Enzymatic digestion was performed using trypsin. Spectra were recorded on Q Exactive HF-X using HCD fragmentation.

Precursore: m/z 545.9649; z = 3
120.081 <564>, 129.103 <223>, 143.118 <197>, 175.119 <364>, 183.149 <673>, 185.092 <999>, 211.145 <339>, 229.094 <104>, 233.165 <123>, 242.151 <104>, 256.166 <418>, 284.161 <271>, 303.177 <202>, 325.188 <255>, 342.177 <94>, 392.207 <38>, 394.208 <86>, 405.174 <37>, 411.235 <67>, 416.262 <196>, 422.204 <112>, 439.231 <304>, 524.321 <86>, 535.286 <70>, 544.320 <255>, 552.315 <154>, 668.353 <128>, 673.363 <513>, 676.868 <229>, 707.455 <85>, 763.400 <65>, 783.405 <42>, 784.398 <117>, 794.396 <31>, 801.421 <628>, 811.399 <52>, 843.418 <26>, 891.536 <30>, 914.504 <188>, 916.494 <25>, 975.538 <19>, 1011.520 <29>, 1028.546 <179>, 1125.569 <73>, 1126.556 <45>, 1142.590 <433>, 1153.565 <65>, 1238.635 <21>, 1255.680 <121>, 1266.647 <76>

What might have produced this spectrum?
[Acetyl]-AAVPLNNLQEQLQR
Assignment confidence: 99%

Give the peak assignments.
  185.092 b2
  183.149 int PL-28
  801.421 y6
  673.363 y5
  1142.590 y9
  256.166 a3
  175.119 y1
  211.145 int PL
  439.231 int PLNN
  284.161 b3
  325.188 int PLN
  544.320 y4
  676.868 y11(2+)
  303.177 y2
  416.262 y3
  914.504 y7
  1028.546 y8
  552.315 int PLNNL
  668.353 y11-17(2+)
  1255.680 y10
  784.398 y6-17
  229.094 int NN
  242.151 int LQ
  342.177 int LNN
  1125.569 y9-17
  783.405 y6-18
  392.207 y6-18(2+)
  1011.520 y8-17

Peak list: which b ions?
b2 and b3.

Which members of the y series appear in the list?
y1, y2, y3, y4, y5, y6, y7, y8, y9, y10 and y11.

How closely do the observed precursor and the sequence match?
theoretical_mz=545.9653; error=-0.7 ppm.

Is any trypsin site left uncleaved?
It has none.